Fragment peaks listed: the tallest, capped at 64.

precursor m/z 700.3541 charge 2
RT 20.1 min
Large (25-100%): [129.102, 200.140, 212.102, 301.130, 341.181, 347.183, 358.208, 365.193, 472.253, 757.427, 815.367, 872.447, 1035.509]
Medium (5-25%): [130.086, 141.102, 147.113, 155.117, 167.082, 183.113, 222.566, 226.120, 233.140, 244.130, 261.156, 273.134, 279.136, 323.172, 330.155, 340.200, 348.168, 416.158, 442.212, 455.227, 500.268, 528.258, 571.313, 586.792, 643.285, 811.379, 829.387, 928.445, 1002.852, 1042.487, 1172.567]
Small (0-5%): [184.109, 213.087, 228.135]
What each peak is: y1-H2O+ = 129.102 | y1-NH3+ = 130.086 | y1+ = 147.113 | internal NP-CO = 184.109 | a2+ = 200.140 | internal NP = 212.102 | b2+ = 228.135 | y2-NH3+ = 244.130 | y2+ = 261.156 | internal HY-CO = 273.134 | internal HY = 301.130 | y3-H2O+ = 340.200 | y3-NH3+ = 341.181 | b3-H2O+ = 347.183 | b3-NH3+ = 348.168 | y3+ = 358.208 | b3+ = 365.193 | internal HYN[+0.9840] = 416.158 | y4-NH3+ = 455.227 | y4+ = 472.253 | b4+ = 528.258 | y5+ = 571.313 | y10++ = 586.792 | b5+ = 643.285 | y7+ = 757.427 | b7-H2O+ = 811.379 | b7+ = 829.387 | y8+ = 872.447 | b8+ = 928.445 | y9+ = 1035.509 | b9+ = 1042.487 | y10+ = 1172.567
Best candidate: NIHYN[+0.9840]SVVNPNK (almost certain)
PTMs: deamidation on N5 | Molecular formula: C61H94N18O20 | Precursor error: +3.2 ppm | Matched intensity: 87% | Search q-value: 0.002 | Protein's organism: Homo sapiens | Observed mass: 1398.694 Da | Residues whose order the peaks leave open: N1-I2, S6-V7

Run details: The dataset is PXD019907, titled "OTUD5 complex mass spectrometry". In terms of species, the sample is from Homo sapiens. Conditions of this sample: strain: Hep3B; material: nuclear extract; genotype: stable Flag-OTUD5 overexpression; treatment: bait: Flag-OTUD5; medium: DMEM with 10% FBS; extract: anti-Flag M2 immunoprecipitation. The proteins underwent trypsin digestion. These are HCD spectra acquired on Q Exactive HF.